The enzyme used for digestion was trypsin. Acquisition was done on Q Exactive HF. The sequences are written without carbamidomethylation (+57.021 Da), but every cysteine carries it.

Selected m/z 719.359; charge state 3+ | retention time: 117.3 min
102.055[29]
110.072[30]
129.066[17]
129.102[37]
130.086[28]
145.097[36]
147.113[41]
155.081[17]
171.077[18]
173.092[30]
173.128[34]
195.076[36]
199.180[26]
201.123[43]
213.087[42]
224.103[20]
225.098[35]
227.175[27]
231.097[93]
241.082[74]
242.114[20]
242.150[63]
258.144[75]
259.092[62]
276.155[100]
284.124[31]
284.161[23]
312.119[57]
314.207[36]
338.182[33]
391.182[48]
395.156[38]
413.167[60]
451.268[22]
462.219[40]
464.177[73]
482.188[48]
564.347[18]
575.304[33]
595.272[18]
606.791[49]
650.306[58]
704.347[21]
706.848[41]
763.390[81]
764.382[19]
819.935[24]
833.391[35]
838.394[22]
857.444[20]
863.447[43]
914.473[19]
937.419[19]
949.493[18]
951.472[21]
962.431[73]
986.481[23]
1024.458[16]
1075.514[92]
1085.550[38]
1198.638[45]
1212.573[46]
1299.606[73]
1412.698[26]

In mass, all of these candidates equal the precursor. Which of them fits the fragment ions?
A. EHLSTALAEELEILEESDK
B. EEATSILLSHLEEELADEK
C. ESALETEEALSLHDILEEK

B (EEATSILLSHLEEELADEK). Ion types: b and y; matched: 1 for A, 20 for B and 3 for C.

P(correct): 0.99
What each peak is:
- 147.113: y1
- 276.155: y2
- 391.182: y3
- 462.219: y4
- 575.304: y5
- 704.347: y6
- 833.391: y7
- 962.431: y8
- 1075.514: y9
- 1212.573: y10
- 606.791: y10^2
- 1299.606: y11
- 650.306: y11^2
- 1412.698: y12
- 706.848: y12^2
- 763.390: y13^2
- 819.935: y14^2
- 863.447: y15^2
- 949.493: y17^2
- 259.092: b2
- 129.102: y1-H2O
- 130.086: y1-NH3
- 258.144: y2-H2O
- 241.082: b2-H2O
- 312.119: b3-H2O
- 413.167: b4-H2O
- 102.055: a1
- 231.097: a2
- 145.097: internal-AT-CO
- 155.081: internal-AT-H2O
- 173.092: internal-AT
- 173.128: internal-SI-CO
- 199.180: internal-IL-CO
- 201.123: internal-SI
- 225.098: internal-SH
- 227.175: internal-IL
- 314.207: internal-SIL
- 338.182: internal-LSH
- 451.268: internal-LLSH
- 110.072: immonium H